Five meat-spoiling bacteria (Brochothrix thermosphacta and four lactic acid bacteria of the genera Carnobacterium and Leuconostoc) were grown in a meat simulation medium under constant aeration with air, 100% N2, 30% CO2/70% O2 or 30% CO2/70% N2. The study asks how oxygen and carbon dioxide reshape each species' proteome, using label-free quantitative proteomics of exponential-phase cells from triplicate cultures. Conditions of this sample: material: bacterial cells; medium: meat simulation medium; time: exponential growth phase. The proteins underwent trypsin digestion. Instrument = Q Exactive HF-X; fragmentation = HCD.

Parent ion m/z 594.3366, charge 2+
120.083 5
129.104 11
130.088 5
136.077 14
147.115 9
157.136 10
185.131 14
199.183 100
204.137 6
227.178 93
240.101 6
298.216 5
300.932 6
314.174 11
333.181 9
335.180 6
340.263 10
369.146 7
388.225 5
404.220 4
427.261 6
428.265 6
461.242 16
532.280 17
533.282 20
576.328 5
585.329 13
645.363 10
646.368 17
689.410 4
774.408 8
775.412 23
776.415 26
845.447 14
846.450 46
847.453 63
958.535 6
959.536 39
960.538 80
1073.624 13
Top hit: QQELIQLMGK
How sure: 0.90
Other contenders: none found
Chemical formula: C51H90N14O16S; Precursor mass error: +17.4 ppm; Bonds covered: 5 of 9; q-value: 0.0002; Protein match: Methyltransferase domain-containing protein (RAK27_00690, A0AAW9K066); Neutral mass: 1186.659 Da; Order taken from the database: Q1-L4, Q6-L7
Fragment annotation: y1-18 at 129.104; y1-17 at 130.088; y1 at 147.115; y2 at 204.137; b2-17 at 240.101; y3 at 335.180; b3-17 at 369.146; y5 at 576.328; precursor-18^2+ at 585.329; y6 at 689.410
Apparently also in the isolation window: ILIAEIAGAGEK (2+, m/z 592.86): b2 at 227.178; y3 at 333.181; b3 at 340.263; y4 at 404.220; y5 at 461.242; y6 at 532.280; y7 at 645.363; y8 at 774.408; y9 at 845.447; y10 at 958.535